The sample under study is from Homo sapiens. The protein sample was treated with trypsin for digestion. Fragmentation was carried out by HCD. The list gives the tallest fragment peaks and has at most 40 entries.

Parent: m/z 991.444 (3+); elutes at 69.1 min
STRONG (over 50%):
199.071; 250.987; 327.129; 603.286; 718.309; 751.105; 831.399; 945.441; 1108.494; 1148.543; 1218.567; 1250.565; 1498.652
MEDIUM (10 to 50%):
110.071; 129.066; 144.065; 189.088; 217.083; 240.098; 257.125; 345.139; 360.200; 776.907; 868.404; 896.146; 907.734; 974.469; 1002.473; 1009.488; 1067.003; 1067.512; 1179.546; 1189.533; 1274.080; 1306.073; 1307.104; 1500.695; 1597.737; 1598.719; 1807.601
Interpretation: DTQQGM(ox)YDAVLHVGDFAYNLDQDNAR [firm]
Modifications: oxidation on M6; Chemical formula: C126H186N36O46S; Share of listed intensity explained: 71%; Backbone bonds with an ion: 15 of 25; Protein's organism: Homo sapiens
Peak assignments: y13 = 1498.652; y8 = 945.441; b2-18 = 199.071; y22^2 = 1250.565; y5 = 603.286; y6 = 718.309; y22-64^2 = 1218.567; y9 = 1108.494; y7 = 831.399; y20^2 = 1148.543; b3-18 = 327.129; y19^2 isotope = 1067.512; y23-17^2 = 1306.073; y18^2 = 1009.488; y14 = 1597.737; y3 = 360.200; y10 = 1179.546; internal QQ = 257.125; b2 = 217.083; b3 = 345.139; a2 = 189.088; Imm-H = 110.071; y19^2 = 1067.003